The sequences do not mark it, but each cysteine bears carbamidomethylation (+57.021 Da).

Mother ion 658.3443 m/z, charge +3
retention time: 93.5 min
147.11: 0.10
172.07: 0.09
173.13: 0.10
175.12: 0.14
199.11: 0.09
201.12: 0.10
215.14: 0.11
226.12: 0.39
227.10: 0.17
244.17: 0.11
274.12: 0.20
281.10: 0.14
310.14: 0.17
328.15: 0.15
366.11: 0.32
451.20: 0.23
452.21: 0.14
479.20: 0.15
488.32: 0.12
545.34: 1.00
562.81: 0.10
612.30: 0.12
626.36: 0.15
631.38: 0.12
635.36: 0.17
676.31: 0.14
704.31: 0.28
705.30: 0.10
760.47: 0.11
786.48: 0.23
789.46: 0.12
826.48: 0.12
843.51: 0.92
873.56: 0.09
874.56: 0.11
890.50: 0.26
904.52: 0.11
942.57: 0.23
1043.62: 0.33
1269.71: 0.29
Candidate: FCGLPQ[+0.9840]PETVGQLGTVLR, probability 0.90
Theoretical neutral mass: 1972.0088 Da
Intensity explained: 62%
Species: Homo sapiens
Explained peaks: 545.34 = y5; 843.51 = y8; 1043.62 = y10; 1269.71 = y12; 704.31 = b6; 942.57 = y9; 786.48 = y7; 227.10 = int PQ[+0.9840]; 310.14 = int PET-H2O; 635.36 = y12²⁺; 626.36 = y12-H2O²⁺; 328.15 = int PET; 676.31 = a6; 175.12 = y1; 488.32 = y4; 826.48 = y8-NH3; 612.30 = int PETVGQ; 201.12 = int TV; 173.13 = int TV-CO; 199.11 = int PQ[+0.9840]-CO

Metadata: The analysed material came from Homo sapiens. Recorded for this sample: strain: NB4; material: cells; medium: RPMI-1640; method: label-free nanoLC-MS/MS, Q Exactive, Top10 HCD. The protease used was trypsin. Fragmentation was done with HCD.